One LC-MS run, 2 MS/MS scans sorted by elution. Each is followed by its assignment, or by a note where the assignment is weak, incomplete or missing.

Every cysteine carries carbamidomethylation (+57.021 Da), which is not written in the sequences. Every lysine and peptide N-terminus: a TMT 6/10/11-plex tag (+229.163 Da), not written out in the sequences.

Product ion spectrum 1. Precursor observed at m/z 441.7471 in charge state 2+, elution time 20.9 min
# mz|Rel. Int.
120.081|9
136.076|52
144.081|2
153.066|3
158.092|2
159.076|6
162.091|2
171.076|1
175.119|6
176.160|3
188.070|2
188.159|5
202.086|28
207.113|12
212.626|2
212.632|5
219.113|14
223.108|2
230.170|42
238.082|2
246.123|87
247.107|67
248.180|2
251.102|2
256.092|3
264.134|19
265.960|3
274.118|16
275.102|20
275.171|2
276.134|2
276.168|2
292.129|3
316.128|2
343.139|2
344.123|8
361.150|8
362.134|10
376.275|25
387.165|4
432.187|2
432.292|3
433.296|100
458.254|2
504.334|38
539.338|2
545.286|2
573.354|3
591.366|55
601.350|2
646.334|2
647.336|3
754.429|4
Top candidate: not identified

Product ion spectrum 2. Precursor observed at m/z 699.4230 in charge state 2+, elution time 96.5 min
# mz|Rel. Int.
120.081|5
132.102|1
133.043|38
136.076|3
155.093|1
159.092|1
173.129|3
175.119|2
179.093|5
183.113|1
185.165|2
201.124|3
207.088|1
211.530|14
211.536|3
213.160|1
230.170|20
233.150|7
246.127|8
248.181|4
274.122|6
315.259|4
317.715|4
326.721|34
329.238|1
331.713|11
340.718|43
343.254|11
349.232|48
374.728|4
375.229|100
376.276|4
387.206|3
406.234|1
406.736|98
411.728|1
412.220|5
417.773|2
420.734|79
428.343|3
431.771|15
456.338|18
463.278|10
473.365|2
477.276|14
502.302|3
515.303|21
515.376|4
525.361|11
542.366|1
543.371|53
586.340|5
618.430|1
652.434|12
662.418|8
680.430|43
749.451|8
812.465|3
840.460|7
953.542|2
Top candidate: no confident match

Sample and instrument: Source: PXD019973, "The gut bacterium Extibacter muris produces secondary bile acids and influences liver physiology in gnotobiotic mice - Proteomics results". Species: Mus musculus. Liver lysed in urea/CHAPS buffer, desalted, TMT-10-plex labelled; nano-UPLC (C18, 150 min gradient) on Q Exactive HF; search against mouse UniProt in ProteomeDiscoverer 2.2. Conditions of this sample: material: liver. Proteins were digested with trypsin. The instrument in this experiment was Q Exactive HF.